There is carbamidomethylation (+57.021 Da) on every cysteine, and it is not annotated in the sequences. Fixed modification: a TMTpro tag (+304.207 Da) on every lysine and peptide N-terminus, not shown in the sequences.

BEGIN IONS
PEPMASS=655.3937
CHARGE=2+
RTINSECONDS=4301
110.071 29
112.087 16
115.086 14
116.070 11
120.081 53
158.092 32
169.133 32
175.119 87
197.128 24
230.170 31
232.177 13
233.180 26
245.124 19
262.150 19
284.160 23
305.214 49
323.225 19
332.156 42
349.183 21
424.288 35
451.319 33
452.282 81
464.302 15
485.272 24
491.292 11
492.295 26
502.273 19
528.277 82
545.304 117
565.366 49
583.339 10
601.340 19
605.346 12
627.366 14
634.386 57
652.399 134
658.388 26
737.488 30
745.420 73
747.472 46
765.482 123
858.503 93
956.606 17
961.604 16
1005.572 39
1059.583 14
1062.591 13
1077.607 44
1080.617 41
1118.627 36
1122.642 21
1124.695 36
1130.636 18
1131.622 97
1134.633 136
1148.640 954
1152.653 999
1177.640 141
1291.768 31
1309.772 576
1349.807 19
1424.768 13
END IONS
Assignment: FISIPVSSR (99%)
Molecular formula: C54[13C]7H101N13[15N]2O16
Precursor error: +0.2 ppm
Bonds covered: 7 of 8
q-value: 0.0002
Source protein: Major facilitator superfamily domain-containing protein 4A (Mfsd4a, A0A0G2K6P5)
Taxon: Rattus norvegicus
Observed mass: 1308.773 Da
What each peak is: y1 175.119, y2 262.150, y3 349.183, y5 545.304, y6 658.388, y7 745.420, y8 858.503, b1 452.282, b2 565.366, b3 652.399, b4 765.482, b6 961.604, y1-17 158.092, y2-17 245.124, y3-17 332.156, y5-17 528.277, b3-18 634.386, b4-18 747.472, a1 424.288, a4 737.488, parent 1309.772, PVS internal 284.160, R-17 immonium 112.087, F immonium 120.081, whole tag 305.214

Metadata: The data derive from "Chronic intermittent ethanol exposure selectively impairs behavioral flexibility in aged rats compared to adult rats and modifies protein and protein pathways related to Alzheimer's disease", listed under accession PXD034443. Sample species: Rattus norvegicus. Experimental condition: material: hippocampus; time: aged (70 weeks old at start); tmt mix: ethanol gavage and water gavage rats; fraction: 20. The sample was digested using trypsin. Instrument for these spectra: Q Exactive HF.